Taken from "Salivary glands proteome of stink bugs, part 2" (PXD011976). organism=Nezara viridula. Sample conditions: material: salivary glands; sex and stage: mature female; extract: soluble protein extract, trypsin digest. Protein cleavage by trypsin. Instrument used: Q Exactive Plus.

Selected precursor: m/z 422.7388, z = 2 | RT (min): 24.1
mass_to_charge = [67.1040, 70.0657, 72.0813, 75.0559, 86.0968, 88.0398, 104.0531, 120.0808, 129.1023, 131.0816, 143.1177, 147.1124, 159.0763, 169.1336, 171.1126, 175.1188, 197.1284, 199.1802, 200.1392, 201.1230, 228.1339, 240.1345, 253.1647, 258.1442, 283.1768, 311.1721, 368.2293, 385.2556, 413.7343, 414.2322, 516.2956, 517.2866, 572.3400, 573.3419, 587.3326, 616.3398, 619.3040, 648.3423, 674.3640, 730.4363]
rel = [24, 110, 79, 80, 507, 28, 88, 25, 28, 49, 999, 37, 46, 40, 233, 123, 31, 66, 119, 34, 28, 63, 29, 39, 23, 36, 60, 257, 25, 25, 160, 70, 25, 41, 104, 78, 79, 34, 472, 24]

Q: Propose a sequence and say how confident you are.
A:
1. GISAMPIR	0.99

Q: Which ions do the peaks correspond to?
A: 143.1177 [a2+] | 86.0968 [imm. L/I] | 674.3640 [y6+] | 385.2556 [y3+] | 171.1126 [b2+] | 516.2956 [y4+] | 175.1188 [y1+] | 70.0657 [imm. P] | 587.3326 [y5+] | 104.0531 [imm. M] | 240.1345 [b3-H2O+] | 368.2293 [y3-NH3+] | 131.0816 [internal SA-CO] | 159.0763 [internal SA] | 258.1442 [b3+] | 311.1721 [b4-H2O+] | 201.1230 [internal IS] | 414.2322 [precursor-H2O++ iso1] | 413.7343 [precursor-H2O++]

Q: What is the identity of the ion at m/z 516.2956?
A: The signal at m/z 516.2956 corresponds to y4+, namely the last 4 residues (MPIR), charge 1+.

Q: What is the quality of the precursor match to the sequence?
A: Calculated m/z: 422.7391; error: -0.7 ppm.